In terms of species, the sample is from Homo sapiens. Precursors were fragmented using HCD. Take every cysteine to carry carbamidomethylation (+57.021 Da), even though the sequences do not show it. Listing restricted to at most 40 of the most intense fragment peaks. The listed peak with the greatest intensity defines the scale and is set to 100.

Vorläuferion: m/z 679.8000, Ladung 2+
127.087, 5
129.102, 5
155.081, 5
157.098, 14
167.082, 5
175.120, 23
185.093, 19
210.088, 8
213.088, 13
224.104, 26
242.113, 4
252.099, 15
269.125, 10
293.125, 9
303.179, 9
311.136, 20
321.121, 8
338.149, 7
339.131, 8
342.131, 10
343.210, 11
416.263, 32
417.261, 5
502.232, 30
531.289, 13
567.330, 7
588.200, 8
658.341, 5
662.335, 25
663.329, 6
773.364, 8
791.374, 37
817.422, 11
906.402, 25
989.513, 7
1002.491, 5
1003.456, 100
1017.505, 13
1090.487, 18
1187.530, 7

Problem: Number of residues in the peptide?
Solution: Length: 12 residues.

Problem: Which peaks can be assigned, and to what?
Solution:
- y1, 175.12
- y2, 303.18
- y3, 416.26
- y4, 531.29
- y5, 662.34
- y6, 791.37
- y7, 906.40
- y8, 1003.46
- y8^2+, 502.23
- y9, 1090.49
- b3, 269.13
- y6-18, 773.36
- b3-17, 252.10
- b4-18, 338.15
- b4-17, 339.13
- int(GP-28), 127.09
- int(GP), 155.08
- int(PS-28), 157.10
- int(PS-18), 167.08
- int(PS), 185.09
- int(PD), 213.09
- int(GPS-18), 224.10
- int(GPS), 242.11
- int(PDE), 342.13
- int(PDEMD), 588.20

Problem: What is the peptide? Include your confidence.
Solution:
1. NGPSPDEMDIQR - 90%

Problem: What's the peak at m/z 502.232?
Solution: At m/z 502.232 the ion is y8^2+, which denotes the last 8 residues (PDEMDIQR), charge 2+.